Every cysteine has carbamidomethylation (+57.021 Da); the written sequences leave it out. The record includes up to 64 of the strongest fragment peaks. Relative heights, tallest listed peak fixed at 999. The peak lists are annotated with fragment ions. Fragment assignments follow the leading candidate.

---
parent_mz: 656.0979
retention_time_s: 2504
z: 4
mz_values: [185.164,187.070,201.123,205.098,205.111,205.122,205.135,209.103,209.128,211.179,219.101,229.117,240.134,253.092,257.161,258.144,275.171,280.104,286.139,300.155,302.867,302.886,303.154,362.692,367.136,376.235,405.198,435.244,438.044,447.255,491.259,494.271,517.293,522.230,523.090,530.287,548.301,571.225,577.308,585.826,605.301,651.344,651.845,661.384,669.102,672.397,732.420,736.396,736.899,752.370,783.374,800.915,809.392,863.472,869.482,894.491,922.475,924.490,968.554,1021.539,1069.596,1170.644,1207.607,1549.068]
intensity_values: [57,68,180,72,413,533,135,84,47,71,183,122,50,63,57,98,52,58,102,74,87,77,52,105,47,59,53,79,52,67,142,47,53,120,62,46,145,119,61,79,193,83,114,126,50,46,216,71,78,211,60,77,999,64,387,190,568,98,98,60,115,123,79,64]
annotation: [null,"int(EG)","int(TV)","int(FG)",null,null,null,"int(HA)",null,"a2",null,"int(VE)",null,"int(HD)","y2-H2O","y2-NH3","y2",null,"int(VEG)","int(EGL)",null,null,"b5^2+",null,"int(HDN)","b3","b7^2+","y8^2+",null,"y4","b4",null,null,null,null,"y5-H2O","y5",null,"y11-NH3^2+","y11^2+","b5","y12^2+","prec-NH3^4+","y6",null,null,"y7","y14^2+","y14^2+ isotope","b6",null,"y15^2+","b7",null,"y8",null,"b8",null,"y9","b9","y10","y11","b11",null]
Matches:
  (+26)-VIHDNFGIVEGLMTTVHAITATQK | 0.85
  something else | 0.15
PTMs: an acetaldehyde adduct on the N-terminus; Calculated monoisotopic mass: 2620.3683 Da; Precursor error: -2.2 ppm; Bond coverage: 19 of 23; Precursor neutral mass: 2620.362 Da; Residues whose order the peaks leave open: V1-H3, A21-T22, Q23-K24

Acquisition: The specimen is from Mus musculus. Recorded for this sample: genotype: wild type; treatment: IgG control pull-down. Peptides were generated by digestion with trypsin. Spectra were acquired by HCD fragmentation; the instrument was Q Exactive.